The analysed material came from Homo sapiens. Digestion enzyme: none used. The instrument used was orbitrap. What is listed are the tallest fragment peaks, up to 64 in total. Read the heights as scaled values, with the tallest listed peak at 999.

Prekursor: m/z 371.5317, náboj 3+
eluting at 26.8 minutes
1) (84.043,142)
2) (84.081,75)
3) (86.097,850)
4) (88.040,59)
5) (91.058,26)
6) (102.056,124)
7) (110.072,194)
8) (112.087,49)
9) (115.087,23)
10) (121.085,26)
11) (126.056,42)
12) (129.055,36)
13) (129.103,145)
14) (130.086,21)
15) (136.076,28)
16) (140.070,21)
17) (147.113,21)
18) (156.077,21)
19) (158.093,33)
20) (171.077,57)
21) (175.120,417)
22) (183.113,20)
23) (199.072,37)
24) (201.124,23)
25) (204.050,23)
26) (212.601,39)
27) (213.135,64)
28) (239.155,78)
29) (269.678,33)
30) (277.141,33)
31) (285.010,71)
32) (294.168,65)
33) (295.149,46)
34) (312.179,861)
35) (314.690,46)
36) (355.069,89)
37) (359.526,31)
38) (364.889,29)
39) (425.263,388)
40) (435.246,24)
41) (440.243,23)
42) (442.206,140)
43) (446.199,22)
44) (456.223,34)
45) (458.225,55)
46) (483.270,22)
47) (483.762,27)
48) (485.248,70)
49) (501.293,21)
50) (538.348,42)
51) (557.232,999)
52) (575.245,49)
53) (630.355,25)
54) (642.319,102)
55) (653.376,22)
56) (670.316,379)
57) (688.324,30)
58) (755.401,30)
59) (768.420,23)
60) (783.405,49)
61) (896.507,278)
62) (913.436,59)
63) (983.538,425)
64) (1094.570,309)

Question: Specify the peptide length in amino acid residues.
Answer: 9 residues in total.

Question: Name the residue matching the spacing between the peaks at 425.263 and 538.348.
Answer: They sit 113.085 apart, and that matches leucine or isoleucine (L/I) (residue mass 113.084).

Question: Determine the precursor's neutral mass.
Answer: Mass (neutral) 1111.573 Da, computed as (m/z − 1.00728) × 3.

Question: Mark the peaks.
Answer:
175.120 y1+ +R
312.179 y2+ +H
425.263 y3+ +L
213.135 y3++
538.348 y4+ +L
269.678 y4++
653.376 y5+ +D
896.507 y7+ +SR
983.538 y8+ +S
575.245 b5+
688.324 b6+ +L
158.093 y1-NH3+
294.168 y2-H2O+
295.149 y2-NH3+
440.243 y7-NH3++
483.270 y8-H2O++
483.762 y8-NH3++
199.072 b2-H2O+
442.206 b4-H2O+
557.232 b5-H2O+
670.316 b6-H2O+
783.405 b7-H2O+
102.056 a1+
446.199 internal SSRD
86.097 imm. L/I
88.040 imm. D
110.072 imm. H
112.087 imm. R-NH3

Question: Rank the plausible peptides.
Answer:
#1 ESSRDLLHR (99%)

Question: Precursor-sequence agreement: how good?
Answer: Calc. m/z 371.5317, error -0.1 ppm.